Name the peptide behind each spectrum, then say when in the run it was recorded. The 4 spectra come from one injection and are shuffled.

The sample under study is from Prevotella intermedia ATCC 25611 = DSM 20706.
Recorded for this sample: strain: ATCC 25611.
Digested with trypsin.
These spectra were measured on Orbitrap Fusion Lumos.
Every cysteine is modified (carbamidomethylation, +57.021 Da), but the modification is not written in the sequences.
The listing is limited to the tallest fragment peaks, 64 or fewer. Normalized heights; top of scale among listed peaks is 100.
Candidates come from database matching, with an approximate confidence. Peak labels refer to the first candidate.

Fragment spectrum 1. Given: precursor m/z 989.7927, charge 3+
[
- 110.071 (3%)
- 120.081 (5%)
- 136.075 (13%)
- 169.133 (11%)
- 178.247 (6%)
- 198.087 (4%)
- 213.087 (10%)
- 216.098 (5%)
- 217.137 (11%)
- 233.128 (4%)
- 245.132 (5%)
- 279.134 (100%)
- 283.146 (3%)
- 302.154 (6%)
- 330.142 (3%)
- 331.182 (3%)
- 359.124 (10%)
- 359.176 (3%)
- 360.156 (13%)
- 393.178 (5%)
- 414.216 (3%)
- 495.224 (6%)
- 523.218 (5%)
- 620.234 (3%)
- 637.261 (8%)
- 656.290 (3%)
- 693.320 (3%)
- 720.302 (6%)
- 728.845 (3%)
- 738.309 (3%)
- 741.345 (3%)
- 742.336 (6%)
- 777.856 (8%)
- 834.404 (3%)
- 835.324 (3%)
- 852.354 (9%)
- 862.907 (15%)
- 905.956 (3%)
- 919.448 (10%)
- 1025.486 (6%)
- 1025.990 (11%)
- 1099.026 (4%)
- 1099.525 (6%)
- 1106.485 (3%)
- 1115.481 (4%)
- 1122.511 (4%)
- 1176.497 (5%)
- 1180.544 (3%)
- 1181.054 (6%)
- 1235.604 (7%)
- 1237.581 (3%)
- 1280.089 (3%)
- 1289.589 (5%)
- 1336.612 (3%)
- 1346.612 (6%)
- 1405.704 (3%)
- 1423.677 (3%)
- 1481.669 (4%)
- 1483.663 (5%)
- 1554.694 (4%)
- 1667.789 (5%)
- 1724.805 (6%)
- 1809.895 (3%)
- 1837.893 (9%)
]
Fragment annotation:
110.071 H immonium
120.081 F immonium
136.075 Y immonium
198.087 internal-NT-18
213.087 internal-PD
216.098 internal-NT
217.137 a2
245.132 b2
279.134 y2
302.154 b3
330.142 internal-NTN
359.176 internal-GMGI
360.156 internal-PDF
393.178 y3
523.218 internal-PDFY
637.261 internal-PDFYN
738.309 internal-PDFYNT
742.336 b13^2+
777.856 b14^2+
834.404 b15^2+
862.907 b16^2+
919.448 b17^2+
1025.486 b19^2+
1025.990 b19^2+ 13C
1099.026 b20^2+
1099.525 b20^2+ 13C
1176.497 b10
1180.544 b21^2+
1181.054 b21^2+ 13C
1237.581 b22^2+
1289.589 b11
1336.612 b24-17^2+
1346.612 b12
1483.663 b13
1554.694 b14
1667.789 b15
1724.805 b16
1809.895 a17
1837.893 b17
Suggested sequence: LMGMGIFCHELGHALGLPDFYNTNPY
Posterior probability: 99%
tR = 57.5 min

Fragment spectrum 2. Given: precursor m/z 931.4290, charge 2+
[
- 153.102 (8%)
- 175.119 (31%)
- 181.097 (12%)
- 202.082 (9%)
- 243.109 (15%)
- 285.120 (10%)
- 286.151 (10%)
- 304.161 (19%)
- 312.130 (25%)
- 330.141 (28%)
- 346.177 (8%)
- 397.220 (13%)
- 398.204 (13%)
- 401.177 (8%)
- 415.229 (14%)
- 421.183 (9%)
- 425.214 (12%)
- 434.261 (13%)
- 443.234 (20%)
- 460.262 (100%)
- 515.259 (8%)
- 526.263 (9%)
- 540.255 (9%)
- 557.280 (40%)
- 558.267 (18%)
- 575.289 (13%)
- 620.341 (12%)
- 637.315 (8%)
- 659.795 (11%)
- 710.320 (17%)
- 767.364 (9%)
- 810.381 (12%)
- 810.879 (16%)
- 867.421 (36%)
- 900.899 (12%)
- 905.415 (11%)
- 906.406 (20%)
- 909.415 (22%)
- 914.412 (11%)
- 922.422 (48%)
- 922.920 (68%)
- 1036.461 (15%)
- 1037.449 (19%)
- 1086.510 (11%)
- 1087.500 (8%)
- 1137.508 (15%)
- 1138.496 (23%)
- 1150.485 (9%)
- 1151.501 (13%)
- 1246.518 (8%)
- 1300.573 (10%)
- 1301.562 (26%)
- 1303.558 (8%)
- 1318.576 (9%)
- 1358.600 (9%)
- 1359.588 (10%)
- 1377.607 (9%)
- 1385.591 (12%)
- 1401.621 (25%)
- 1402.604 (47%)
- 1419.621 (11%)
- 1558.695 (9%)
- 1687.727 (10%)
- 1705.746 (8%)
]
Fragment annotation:
175.119 y1
202.082 internal-NS
243.109 b3
286.151 y2-18
304.161 y2
312.130 b4-18
330.141 b4
401.177 internal-N[Deamidated]RE
425.214 b5-18
443.234 y3-17
460.262 y3
526.263 b6-18
557.280 y4-18
558.267 y4-17
575.289 y4
659.795 y10^2+
710.320 y11^2+
810.381 y13^2+
810.879 y13^2+ 13C
905.415 y7-18
906.406 y7-17
922.422 precursor-18^2+
922.920 precursor-17^2+
1036.461 y8-18
1037.449 y8-17
1137.508 y9-18
1138.496 y9-17
1300.573 y10-18
1301.562 y10-17
1318.576 y10
1401.621 y11-18
1402.604 b13
1419.621 y11
1558.695 b14
1687.727 b15
Suggested sequence: AGNSITYTMSNFN[Deamidated]RER
Posterior probability: 99%
tR = 30.9 min

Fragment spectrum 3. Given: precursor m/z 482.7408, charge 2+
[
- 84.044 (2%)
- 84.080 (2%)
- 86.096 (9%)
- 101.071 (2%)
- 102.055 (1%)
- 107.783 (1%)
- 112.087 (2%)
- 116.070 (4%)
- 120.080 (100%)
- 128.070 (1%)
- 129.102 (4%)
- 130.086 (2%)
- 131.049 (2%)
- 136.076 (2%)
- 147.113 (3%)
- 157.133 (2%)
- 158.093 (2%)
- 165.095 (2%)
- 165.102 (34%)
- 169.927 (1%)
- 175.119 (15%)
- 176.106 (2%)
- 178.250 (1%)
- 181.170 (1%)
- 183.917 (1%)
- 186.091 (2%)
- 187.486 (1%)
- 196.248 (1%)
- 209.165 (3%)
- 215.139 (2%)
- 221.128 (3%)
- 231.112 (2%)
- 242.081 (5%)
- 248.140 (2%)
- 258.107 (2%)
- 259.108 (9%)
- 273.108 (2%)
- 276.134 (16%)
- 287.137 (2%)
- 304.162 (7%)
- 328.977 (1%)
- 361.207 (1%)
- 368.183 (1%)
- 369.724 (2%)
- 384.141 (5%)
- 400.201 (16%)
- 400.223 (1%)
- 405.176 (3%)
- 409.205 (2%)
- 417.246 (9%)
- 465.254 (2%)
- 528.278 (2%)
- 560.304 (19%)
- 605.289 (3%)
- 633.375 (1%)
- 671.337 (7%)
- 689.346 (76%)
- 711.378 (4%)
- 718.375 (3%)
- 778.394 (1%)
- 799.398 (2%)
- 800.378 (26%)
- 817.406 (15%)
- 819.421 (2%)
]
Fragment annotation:
84.044 E-18 immonium
86.096 L/I immonium
101.071 Q immonium
102.055 E immonium
112.087 R-17 immonium
120.080 F immonium
158.093 y1-17
175.119 y1
248.140 a2
258.107 internal-QE
259.108 b2-17
273.108 internal-EE[Methyl]
276.134 b2
287.137 y2-17
304.162 y2
400.201 y6-18^2+
400.223 y3-17
405.176 b3
409.205 y6^2+
417.246 y3
560.304 y4
671.337 y5-18
689.346 y5
799.398 y6-18
800.378 y6-17
817.406 y6
Suggested sequence: FQEE[Methyl]LER
Posterior probability: 90%
tR = 26.0 min

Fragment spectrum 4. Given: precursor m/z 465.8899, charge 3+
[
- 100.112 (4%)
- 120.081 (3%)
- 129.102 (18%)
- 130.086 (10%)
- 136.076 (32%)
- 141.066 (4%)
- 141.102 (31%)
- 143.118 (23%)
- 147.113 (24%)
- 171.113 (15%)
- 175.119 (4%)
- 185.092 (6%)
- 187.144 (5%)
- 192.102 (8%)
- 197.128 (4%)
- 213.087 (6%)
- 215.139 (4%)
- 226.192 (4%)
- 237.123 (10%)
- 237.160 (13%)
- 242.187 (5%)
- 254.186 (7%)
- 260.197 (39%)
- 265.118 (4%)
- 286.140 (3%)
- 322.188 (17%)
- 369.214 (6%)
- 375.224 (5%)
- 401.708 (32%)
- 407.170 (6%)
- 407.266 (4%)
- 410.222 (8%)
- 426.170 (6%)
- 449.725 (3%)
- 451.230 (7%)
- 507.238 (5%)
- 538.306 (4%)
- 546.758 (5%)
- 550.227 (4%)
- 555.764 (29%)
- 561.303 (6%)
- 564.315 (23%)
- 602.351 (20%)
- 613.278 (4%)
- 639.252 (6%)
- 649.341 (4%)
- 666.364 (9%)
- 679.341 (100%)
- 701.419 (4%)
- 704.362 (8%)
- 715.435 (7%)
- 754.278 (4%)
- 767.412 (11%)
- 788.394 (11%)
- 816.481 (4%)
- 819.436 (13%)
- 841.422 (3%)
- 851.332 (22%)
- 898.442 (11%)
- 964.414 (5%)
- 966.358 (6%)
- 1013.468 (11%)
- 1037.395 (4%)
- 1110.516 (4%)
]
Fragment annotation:
129.102 y1-18
130.086 y1-17
143.118 a2
147.113 y1
171.113 b2
242.187 y2-18
260.197 y2
286.140 b3
375.224 y3
407.170 internal-PDGH
449.725 y7^2+
507.238 y8^2+
546.758 y9-18^2+
550.227 internal-PDGHE[Methyl]
555.764 y9^2+
561.303 y4
613.278 y10^2+
704.362 y5
841.422 y6
898.442 y7
1013.468 y8
1110.516 y9
Suggested sequence: VADPDGHE[Methyl]WDLK
Posterior probability: 90%
tR = 30.2 min